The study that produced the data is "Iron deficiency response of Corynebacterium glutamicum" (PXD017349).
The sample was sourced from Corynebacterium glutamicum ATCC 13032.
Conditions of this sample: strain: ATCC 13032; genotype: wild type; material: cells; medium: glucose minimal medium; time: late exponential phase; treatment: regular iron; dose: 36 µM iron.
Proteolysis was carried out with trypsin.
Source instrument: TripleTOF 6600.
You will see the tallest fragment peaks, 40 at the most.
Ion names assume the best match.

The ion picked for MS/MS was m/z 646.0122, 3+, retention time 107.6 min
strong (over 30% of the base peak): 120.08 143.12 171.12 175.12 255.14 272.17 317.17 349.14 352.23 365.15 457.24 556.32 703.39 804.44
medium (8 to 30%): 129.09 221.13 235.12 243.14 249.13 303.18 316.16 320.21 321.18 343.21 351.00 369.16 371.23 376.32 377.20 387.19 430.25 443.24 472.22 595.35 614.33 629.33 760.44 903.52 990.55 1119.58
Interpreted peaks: 120.08 immonium F, 143.12 a2+, 175.12 y1+, 243.14 int IE, 255.14 y2-NH3+, 272.17 y2+, 343.21 y3+, 371.23 int SGII, 443.24 y8-H2O++, 457.24 y4+, 556.32 y5+, 703.39 y6+, 804.44 y7+, 903.52 y8+, 990.55 y9+, 1119.58 y10+
Potential peptides: {"GLFSGIIEESVTFVNAPR": "99%"}
Modified residues: none; Elemental formula: C88H138N22O27; Calculated monoisotopic mass: 1935.0102 Da; Intensity explained: 52%; Backbone bonds with an ion: 10 of 17; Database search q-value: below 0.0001; Protein: D-3-phosphoglycerate dehydrogenase (Cgl1284, Q8NQY7); Species: Corynebacterium glutamicum; Order taken from the database: G1-E8